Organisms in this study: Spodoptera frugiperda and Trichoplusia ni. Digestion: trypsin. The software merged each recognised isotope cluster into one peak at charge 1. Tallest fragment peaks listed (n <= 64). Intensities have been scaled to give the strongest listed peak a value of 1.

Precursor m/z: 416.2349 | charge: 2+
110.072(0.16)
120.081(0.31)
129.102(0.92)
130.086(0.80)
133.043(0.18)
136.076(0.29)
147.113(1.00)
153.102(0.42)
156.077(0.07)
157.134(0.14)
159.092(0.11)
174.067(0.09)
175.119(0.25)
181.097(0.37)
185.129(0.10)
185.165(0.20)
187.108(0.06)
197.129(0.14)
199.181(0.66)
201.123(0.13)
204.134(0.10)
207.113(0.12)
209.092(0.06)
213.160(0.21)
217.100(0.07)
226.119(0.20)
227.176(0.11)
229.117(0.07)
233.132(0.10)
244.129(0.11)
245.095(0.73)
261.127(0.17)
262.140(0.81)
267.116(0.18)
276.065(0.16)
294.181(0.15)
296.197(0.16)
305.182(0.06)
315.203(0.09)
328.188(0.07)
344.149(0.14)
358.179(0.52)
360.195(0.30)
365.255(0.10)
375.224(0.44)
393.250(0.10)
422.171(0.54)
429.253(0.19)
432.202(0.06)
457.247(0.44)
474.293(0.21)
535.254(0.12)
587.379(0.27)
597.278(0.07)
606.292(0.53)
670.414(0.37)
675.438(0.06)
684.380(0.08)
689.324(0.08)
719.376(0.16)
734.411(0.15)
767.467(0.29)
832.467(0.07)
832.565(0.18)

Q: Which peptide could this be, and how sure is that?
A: PM(+15.99)LVIDK (almost certain)

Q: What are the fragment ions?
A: y1 = 147.113, y1-H2O = 129.102, y2 = 262.140, y1-NH3 = 130.086, b2 = 245.095, b3 = 358.179, y3 = 375.224, b4 = 457.247, b2-CH4SO = 181.097, y6-CH4SO = 670.414, internal M(+15.99)LV = 360.195, y5 = 587.379, y4 = 474.293, a4 = 429.253, y6 = 734.411, b3-CH4SO = 294.181, y2-H2O = 244.129, b4-CH4SO = 393.250, a2 = 217.100, internal VID = 328.188

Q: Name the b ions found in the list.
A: b2, b3 and b4.

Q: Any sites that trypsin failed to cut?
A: The peptide contains none.

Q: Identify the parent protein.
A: LOW QUALITY PROTEIN: mucin-17-like (LOC118274258, A0A9R0ENX4, Spodoptera frugiperda), residues 1409 to 1415; number of other genes with the same peptide: 2.

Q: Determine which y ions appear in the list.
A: y1, y2, y3, y4, y5 and y6.